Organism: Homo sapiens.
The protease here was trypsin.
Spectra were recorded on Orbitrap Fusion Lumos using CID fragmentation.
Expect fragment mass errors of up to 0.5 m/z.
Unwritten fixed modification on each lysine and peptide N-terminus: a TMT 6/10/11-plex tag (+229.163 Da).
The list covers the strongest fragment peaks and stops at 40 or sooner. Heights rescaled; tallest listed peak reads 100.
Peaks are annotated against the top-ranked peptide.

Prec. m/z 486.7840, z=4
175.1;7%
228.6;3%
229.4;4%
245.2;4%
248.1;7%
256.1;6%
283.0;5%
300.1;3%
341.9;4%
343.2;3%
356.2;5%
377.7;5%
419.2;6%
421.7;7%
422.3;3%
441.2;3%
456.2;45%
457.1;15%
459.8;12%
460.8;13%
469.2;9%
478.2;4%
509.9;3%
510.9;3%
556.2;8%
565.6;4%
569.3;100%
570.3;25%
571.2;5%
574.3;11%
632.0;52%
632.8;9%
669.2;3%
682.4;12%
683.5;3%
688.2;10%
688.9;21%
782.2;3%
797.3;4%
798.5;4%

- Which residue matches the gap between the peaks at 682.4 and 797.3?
  The gap comes to 114.9. The residue that fits is aspartate (D), residue mass 115.0.

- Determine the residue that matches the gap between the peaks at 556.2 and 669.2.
  That is a gap of 113.0, so it matches leucine or isoleucine (L/I) (residue mass 113.1).

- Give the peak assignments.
  y1 175.1
y3 419.2
y4 556.2
y5 669.2
y6 782.2
y8++ 509.9
y9++ 574.3
y10++ 632.0
y11++ 688.2
b1 343.2
b2 456.2
b3 569.3
b4 682.4
b5 797.3
b2 iso1 457.1
b3 iso1 570.3
b4 iso1 683.5

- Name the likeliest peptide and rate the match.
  {"LLILDEVHLLHEDR": "99%"}

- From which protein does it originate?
  Activating signal cointegrator 1 complex subunit 3 (ASCC3, Q8N3C0), residues 607 to 620.

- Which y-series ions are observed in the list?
  y1, y3, y4, y5, y6, y8, y9, y10 and y11.